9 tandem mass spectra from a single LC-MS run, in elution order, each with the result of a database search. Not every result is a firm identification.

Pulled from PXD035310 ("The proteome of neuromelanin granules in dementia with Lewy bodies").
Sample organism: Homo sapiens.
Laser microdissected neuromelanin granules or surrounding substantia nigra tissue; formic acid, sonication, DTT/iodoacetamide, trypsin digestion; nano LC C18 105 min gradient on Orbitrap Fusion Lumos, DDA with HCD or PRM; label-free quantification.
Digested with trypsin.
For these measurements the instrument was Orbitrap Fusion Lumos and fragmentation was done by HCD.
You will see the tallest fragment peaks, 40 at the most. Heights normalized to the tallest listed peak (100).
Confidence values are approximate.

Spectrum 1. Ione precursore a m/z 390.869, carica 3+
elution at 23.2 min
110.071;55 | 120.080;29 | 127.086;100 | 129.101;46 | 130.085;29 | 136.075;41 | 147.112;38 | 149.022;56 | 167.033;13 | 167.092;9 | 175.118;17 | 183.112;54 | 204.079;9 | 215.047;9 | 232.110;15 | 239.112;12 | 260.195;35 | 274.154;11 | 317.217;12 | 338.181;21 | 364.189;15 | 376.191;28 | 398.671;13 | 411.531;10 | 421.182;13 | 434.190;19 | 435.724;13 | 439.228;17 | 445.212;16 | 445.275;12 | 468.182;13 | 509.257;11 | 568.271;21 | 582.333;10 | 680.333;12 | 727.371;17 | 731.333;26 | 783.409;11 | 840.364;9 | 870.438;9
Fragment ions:
y(1): 147.112
y(2): 260.195
y(6): 727.371
y(6)²⁺: 364.189
y(1)-H2O: 129.101
y(1)-NH3: 130.085
a(2): 204.079
internal H(+57.02)GTD: 468.182
immonium H: 110.071
Match: AC(+57.02)VIH(+57.02)GTDLK (confidence 30%); else AC(+57.02)VIHGTD(+57.02)LK (confidence 5%)

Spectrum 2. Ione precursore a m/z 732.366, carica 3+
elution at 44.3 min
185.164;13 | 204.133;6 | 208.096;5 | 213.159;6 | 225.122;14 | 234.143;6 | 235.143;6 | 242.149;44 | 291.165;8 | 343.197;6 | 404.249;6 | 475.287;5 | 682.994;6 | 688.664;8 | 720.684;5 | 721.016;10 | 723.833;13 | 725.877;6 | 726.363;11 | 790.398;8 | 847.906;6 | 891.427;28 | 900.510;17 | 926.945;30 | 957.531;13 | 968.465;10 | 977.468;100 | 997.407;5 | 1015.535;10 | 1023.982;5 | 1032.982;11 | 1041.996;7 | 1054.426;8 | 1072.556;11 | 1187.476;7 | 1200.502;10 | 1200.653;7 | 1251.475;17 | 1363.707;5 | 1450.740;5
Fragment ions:
y(1): 204.133
y(2): 291.165
y(3): 404.249
y(8): 957.531
y(9): 1072.556
y(10): 1200.653
y(11): 1363.707
y(12): 1450.740
y(12)²⁺: 725.877
y(13)²⁺: 790.398
y(14)²⁺: 847.906
y(15)²⁺: 891.427
y(16)²⁺: 926.945
y(17)²⁺: 977.468
b(2): 242.149
b(3): 343.197
y(17)-H2O²⁺: 968.465
y(18)-NH3²⁺: 1032.982
b(2)-NH3: 225.122
p-H2O³⁺: 726.363
Match: LQTASDESYKDPTNIQLSK(+57.02) (confidence 45%); else LQTASDESYK(+57.02)DPTNIQLSK (confidence 15%); else LQTASDESYKD(+57.02)PTNIQLSK (confidence 10%)

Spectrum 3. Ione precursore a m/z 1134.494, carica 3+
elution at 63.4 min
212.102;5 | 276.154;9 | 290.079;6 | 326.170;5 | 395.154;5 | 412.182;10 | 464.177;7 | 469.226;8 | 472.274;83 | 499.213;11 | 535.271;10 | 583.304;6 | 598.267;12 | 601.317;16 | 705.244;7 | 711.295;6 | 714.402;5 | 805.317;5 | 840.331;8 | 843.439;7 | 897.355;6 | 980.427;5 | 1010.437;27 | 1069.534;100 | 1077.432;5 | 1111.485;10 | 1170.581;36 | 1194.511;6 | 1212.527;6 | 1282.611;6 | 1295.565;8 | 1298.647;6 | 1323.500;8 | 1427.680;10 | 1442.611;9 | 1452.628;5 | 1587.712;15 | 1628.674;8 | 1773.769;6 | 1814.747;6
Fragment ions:
y(2): 276.154
y(4): 472.274
y(5): 601.317
y(6): 714.402
y(7): 843.439
y(9): 1069.534
y(9)²⁺: 535.271
y(10): 1170.581
y(11): 1298.647
y(12): 1427.680
y(13): 1587.712
y(15): 1773.769
y(17)²⁺: 980.427
b(2): 212.102
b(4): 412.182
b(5): 499.213
b(7): 711.295
b(8): 840.331
b(9): 897.355
b(10): 1010.437
b(11): 1111.485
b(12): 1212.527
b(14): 1442.611
b(16): 1628.674
b(18): 1814.747
y(5)-H2O: 583.304
b(12)-H2O: 1194.511
b(13)-H2O: 1295.565
internal EC(+57.02): 290.079
internal EPV: 326.170
internal PEEL: 469.226
internal PEELE: 598.267
Match: (+57.02)-GPAESPDEGITTTEGEGEC(+57.02)EQTPEELEPVEK (confidence 70%)

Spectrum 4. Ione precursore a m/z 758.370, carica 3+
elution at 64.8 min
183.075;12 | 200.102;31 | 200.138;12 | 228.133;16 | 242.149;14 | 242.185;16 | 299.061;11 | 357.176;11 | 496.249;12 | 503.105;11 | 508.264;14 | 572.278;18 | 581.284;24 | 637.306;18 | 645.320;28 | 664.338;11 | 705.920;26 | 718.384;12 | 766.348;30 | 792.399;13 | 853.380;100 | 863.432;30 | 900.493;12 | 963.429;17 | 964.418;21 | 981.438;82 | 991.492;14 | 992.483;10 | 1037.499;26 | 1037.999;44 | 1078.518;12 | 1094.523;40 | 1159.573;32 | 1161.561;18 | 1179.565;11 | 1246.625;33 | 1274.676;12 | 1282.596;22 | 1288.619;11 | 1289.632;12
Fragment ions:
y(3): 508.264
y(4): 637.306
y(5): 766.348
y(6): 853.380
y(7): 981.438
y(8): 1094.523
y(10): 1282.596
y(17)²⁺: 1037.499
b(2): 200.102
b(8): 863.432
b(9): 991.492
b(9)²⁺: 496.249
b(10): 1078.518
b(11): 1179.565
y(7)-H2O: 963.429
y(7)-NH3: 964.418
b(2)-NH3: 183.075
b(11)-H2O: 1161.561
b(11)-H2O²⁺: 581.284
internal VQ-CO: 200.138
internal VQ: 228.133
internal QL: 242.149
y(17)²⁺ isotope: 1037.999
Match: AQLEGH(+57.02)AVQSTLQSEEWFR (confidence 60%); else AQLE(+57.02)GHAVQSTLQSEEWFR (confidence 15%)

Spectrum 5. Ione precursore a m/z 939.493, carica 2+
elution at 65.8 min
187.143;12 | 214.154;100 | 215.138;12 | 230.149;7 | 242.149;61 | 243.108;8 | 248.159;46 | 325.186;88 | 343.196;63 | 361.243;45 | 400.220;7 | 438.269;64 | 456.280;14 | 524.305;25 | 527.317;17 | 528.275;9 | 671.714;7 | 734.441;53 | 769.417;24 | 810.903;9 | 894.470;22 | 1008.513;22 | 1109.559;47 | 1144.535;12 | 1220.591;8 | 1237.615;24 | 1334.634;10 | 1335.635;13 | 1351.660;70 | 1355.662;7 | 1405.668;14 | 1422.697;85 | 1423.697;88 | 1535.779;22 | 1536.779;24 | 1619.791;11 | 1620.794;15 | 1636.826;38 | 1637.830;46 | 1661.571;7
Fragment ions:
y(2): 248.159
y(3): 361.243
y(4): 524.305
y(6): 734.441
y(7): 894.470
y(8): 1008.513
y(9): 1109.559
y(10): 1237.615
y(11): 1351.660
y(12): 1422.697
y(13): 1535.779
y(14): 1636.826
b(2): 242.149
b(3): 343.196
b(4): 456.280
b(5): 527.317
b(7): 769.417
b(10): 1144.535
y(2)-H2O: 230.149
y(10)-NH3: 1220.591
y(11)-NH3: 1334.634
y(12)-NH3: 1405.668
y(14)-NH3: 1619.791
b(3)-H2O: 325.186
b(4)-H2O: 438.269
a(2): 214.154
internal IT-CO: 187.143
internal IT: 215.138
internal NQ: 243.108
internal TIAN: 400.220
y(11)-NH3 isotope: 1335.635
y(12) isotope: 1423.697
y(13) isotope: 1536.779
y(14)-NH3 isotope: 1620.794
y(14) isotope: 1637.830
Match: (+57.02)-AITIANQTNC(+57.02)PLYITK (confidence 70%)

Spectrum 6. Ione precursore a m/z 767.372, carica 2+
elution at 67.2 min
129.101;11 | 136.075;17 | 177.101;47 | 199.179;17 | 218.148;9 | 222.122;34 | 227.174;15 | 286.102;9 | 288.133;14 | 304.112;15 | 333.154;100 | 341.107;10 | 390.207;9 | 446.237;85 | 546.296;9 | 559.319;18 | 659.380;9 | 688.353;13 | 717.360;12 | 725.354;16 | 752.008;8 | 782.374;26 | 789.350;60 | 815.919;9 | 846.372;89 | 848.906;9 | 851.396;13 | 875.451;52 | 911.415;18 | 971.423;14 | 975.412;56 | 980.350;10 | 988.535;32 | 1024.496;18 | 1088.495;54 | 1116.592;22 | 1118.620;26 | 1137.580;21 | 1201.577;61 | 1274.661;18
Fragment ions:
y(7): 789.350
y(8): 846.372
y(9): 975.412
y(10): 1088.495
y(11): 1201.577
b(2): 333.154
b(3): 446.237
b(4): 559.319
y(7)-CH4SO: 725.354
y(8)-CH4SO: 782.374
y(9)-CH4SO: 911.415
y(10)-CH4SO: 1024.496
y(11)-CH4SO: 1137.580
a(1): 177.101
internal LL-CO: 199.179
internal LL: 227.174
Match: (+57.02)-FQLLEGPPESM(+15.99)GR (confidence 35%)

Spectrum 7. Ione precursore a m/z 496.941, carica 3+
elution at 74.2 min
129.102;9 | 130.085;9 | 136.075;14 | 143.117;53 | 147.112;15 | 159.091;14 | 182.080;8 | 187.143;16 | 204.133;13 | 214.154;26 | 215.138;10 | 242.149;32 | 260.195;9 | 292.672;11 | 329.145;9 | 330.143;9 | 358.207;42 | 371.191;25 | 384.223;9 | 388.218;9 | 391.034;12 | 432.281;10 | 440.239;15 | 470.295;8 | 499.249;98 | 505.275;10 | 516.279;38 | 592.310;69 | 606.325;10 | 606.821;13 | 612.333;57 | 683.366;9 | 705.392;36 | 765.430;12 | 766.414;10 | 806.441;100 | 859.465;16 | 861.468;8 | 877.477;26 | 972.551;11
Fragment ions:
y(1): 147.112
y(2): 260.195
y(4): 432.281
y(5): 592.310
y(6): 705.392
y(7): 806.441
y(8): 877.477
y(12)³⁺: 440.239
b(2): 242.149
b(3): 371.191
b(4): 499.249
b(5): 612.333
b(6): 683.366
y(1)-H2O: 129.102
y(1)-NH3: 130.085
y(8)-H2O: 859.465
y(9)-H2O: 972.551
a(1): 143.117
a(2): 214.154
internal TL-CO: 187.143
internal TL: 215.138
internal AEQ: 329.145
Match: (+57.02)-LAEQIATLC(+57.02)ATLK (confidence 75%)

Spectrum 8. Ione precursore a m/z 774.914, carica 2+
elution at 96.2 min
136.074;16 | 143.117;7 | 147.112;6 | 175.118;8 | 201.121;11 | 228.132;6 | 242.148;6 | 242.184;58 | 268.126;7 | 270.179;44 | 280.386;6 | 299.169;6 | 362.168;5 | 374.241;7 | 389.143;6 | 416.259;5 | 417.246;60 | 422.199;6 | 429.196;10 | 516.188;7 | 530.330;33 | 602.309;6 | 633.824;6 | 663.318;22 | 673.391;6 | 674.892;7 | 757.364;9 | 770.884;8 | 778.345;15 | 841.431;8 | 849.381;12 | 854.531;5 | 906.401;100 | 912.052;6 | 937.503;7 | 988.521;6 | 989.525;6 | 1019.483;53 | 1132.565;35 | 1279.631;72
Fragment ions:
y(1): 175.118
y(6): 663.318
y(7): 778.345
y(8): 849.381
y(9): 906.401
y(10): 1019.483
y(11): 1132.565
y(12): 1279.631
b(2): 270.179
b(3): 417.246
b(4): 530.330
a(2): 242.184
internal LGA: 242.148
internal LFL: 374.241
Match: (+57.02)-VLFLLGADGGC(+57.02)ITR (confidence 65%)

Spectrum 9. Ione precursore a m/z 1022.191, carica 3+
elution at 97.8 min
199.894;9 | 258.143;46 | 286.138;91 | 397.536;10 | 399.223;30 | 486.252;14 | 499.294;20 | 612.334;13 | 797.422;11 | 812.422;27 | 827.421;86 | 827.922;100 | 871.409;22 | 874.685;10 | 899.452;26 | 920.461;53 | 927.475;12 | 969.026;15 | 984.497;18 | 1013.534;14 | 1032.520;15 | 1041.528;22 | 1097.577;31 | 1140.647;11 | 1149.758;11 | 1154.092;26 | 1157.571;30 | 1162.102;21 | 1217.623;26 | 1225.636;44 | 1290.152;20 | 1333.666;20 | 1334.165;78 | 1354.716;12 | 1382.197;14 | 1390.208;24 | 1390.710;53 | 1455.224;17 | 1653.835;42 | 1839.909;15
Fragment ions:
y(4): 499.294
y(7): 812.422
y(8): 899.452
y(12): 1354.716
y(15): 1653.835
y(15)²⁺: 827.421
y(16): 1839.909
y(16)²⁺: 920.461
y(19)²⁺: 1097.577
y(22)²⁺: 1290.152
y(23)²⁺: 1333.666
y(24)²⁺: 1390.208
b(2): 286.138
b(3): 399.223
b(4): 486.252
b(7): 871.409
b(8): 984.497
b(10): 1225.636
y(18)-NH3²⁺: 1032.520
a(2): 258.143
y(15)²⁺ isotope: 827.922
y(24)²⁺ isotope: 1390.710
Match: (+57.02)-VELSEQQLQLWPSDVDKLSPTDNLPR (confidence 35%)